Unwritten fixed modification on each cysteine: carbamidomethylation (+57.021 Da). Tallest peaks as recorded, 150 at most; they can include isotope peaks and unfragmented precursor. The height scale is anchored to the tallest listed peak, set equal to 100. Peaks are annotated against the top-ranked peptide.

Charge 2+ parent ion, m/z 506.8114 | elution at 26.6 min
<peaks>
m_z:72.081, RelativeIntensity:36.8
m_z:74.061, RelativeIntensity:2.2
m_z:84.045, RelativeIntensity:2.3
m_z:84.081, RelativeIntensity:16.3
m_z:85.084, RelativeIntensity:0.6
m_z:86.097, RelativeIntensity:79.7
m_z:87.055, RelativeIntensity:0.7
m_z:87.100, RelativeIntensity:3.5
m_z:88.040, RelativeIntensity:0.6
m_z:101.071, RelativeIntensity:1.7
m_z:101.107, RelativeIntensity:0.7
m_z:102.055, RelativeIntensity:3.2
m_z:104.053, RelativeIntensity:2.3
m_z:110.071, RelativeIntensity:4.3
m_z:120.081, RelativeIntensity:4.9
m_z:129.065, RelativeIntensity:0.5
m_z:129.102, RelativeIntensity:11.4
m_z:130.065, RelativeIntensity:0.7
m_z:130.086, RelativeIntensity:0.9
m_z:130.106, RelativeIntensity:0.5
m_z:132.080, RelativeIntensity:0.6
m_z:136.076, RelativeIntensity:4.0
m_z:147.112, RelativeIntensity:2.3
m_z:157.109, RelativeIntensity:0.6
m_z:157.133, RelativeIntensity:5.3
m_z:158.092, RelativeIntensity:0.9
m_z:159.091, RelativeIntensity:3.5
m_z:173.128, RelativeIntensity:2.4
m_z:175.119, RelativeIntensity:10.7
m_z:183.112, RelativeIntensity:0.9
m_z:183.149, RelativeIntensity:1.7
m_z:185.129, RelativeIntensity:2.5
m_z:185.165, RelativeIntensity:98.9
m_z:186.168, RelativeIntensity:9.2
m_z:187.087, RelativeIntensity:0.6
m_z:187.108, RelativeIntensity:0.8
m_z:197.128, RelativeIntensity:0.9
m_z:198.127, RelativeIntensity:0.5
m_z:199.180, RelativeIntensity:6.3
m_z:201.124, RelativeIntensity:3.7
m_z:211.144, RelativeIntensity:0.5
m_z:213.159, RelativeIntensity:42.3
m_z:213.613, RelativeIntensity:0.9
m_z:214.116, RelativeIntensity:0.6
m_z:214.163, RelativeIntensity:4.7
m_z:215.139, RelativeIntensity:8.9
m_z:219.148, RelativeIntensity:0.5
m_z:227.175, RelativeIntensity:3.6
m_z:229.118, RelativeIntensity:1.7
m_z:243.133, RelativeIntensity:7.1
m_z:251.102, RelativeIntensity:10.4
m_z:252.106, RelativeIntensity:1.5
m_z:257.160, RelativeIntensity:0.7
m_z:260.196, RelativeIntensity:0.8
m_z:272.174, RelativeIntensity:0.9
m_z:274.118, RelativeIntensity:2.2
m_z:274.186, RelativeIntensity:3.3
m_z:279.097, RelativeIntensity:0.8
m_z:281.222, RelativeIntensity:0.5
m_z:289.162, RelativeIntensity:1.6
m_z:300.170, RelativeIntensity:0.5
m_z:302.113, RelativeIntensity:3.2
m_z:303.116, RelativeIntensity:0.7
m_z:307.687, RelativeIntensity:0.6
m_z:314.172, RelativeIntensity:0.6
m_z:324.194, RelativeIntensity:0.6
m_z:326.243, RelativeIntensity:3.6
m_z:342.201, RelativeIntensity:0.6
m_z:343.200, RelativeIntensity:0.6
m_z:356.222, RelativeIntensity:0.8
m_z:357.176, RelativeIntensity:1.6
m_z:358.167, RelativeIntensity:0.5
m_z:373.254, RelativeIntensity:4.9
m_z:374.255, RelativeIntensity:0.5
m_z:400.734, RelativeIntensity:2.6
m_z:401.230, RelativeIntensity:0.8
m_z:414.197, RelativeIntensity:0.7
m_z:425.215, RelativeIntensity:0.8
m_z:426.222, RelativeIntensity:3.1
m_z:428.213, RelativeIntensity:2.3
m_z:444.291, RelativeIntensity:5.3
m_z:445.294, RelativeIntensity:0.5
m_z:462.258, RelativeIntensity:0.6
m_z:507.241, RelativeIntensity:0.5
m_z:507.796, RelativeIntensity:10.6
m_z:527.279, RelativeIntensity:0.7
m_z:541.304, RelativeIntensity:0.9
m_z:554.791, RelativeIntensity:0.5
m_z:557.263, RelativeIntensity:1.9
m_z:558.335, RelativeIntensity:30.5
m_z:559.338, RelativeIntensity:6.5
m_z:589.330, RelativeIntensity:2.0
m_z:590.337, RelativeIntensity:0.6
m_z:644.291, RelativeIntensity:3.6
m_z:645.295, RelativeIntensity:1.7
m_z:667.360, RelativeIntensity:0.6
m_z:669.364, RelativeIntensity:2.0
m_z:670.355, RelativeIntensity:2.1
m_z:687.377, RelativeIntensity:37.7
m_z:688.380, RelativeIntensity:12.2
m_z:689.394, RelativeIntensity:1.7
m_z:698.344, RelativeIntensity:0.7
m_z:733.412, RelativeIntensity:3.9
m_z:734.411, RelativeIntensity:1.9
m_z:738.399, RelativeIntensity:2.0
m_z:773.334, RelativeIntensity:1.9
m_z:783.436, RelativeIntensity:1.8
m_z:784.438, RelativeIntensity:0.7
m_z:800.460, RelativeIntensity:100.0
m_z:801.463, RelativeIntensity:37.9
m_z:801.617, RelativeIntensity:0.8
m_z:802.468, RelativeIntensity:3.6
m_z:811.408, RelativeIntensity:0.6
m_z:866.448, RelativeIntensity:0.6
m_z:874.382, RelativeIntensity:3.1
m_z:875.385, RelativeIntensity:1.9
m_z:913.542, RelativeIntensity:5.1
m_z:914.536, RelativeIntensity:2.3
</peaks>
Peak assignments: Imm-V 72.081 | Imm-E-H2O 84.045 | Imm-L/I 86.097 | Imm-N 87.055 | Imm-L/I isotope 87.100 | Imm-E 102.055 | y1-H2O 157.109 | y1-NH3 158.092 | y1 175.119 | a2 185.165 | a2 isotope 186.168 | int. IL-CO 199.180 | b2 213.159 | b2 isotope 214.163 | int. LE-CO 215.139 | int. IL 227.175 | int. LE 243.133 | y2-NH3 257.160 | y2 274.186 | b3 326.243 | int. LEN 357.176 | y3 373.254 | y3 isotope 374.255 | y7++ 400.734 | int. ENAV 414.197 | int. LENA 428.213 | y4 444.291 | y4 isotope 445.294 | y5-NH3 541.304 | y5 558.335 | y5 isotope 559.338 | y6-H2O 669.364 | y6-NH3 670.355 | y6 687.377 | y6 isotope 688.380 | y7-NH3 783.436 | y7-NH3 isotope 784.438 | y7 800.460 | y7 isotope 801.463 | y7 2nd isotope 802.468 | y8 913.542
Putative peptide: VILENAVVR, probability 99%
Chemical formula: C45H81N13O13 | Explained intensity: 79% | Backbone bonds with an ion: 8 of 8 | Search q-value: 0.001 | Observed mass: 1011.608 Da | Order taken from the database: none
Further peaks fit a co-eluting peptide: KVDWLTESMHNR [z=3] - y2 289.162 | b3 343.200 | y3 426.222 | y4 557.263 | y5 644.291 | y6 773.334 | y7 874.382

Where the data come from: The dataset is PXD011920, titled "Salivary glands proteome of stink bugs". Sample details: material: salivary glands (mature females); extract: soluble protein, trypsin digest. Cleaved with trypsin. Measurements were performed with Q Exactive Plus as the instrument.